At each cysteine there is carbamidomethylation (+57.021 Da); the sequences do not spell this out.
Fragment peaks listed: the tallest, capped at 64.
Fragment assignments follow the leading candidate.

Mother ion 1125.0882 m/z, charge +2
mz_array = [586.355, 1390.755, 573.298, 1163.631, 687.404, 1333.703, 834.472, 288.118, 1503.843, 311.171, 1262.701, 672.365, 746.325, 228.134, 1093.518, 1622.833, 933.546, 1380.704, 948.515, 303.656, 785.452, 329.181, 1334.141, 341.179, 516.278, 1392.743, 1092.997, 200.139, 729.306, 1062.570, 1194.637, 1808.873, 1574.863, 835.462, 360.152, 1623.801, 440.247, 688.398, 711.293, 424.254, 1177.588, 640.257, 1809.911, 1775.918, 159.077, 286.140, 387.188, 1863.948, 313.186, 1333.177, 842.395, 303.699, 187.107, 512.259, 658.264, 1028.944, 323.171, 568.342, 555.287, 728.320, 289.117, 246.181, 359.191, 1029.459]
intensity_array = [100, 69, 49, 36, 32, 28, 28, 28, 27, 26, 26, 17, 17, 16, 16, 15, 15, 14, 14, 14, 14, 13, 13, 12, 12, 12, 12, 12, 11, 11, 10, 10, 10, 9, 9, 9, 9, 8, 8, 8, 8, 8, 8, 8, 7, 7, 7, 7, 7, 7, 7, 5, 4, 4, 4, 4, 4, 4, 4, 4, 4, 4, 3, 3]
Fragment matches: {"246.181": "y2 +VK", "586.355": "y6", "687.404": "y7 +T", "834.472": "y8 +F", "933.546": "y9 +V", "1163.631": "y11 +TE", "1262.701": "y12 +V", "1390.755": "y14 +GA", "1503.843": "y15 +L", "159.077": "b2 +TG", "288.118": "b3 +E", "387.188": "b4 +V", "746.325": "b8", "568.342": "y6-H2O", "658.264": "b7-NH3", "728.320": "b8-H2O", "729.306": "b8-NH3", "842.395": "b9-NH3", "359.191": "a4", "187.107": "int(VS)", "286.140": "int(GEV)", "289.117": "int(SSN)", "313.186": "int(ALGA)", "341.179": "int(PGSV)", "360.152": "int(SSNA)", "440.247": "int(PGSVV)"}
Proposed sequence: TGEVSSNALGAVTEVFTPGSVVK (very strong)
Explained intensity: 52%
Bond coverage: 12 of 22
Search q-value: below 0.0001
Protein match: Penicillin-binding protein PBP2B (pbp2b, A0AAX1JZC5)
Protein positions: 377-399
Observed mass: 2248.162 Da
Order not fixed by the main ion series: T1-G2, S5-A8, G10-A11, T13-E14, P18-V21, V22-K23
Further peaks fit a co-eluting peptide: NITISVNQGEFVYLVGPSGAGK (2+), giving b2 228.134, b3 329.181, y6 516.278, y7 573.298, y8 672.365, y9 785.452, y10 948.515

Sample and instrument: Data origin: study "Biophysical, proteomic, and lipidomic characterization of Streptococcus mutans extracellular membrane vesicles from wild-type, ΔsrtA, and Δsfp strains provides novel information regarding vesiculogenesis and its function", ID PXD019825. Taxonomy: Streptococcus mutans serotype C. Peptides were produced with trypsin as the protease. Note that the instrument was Q Exactive HF.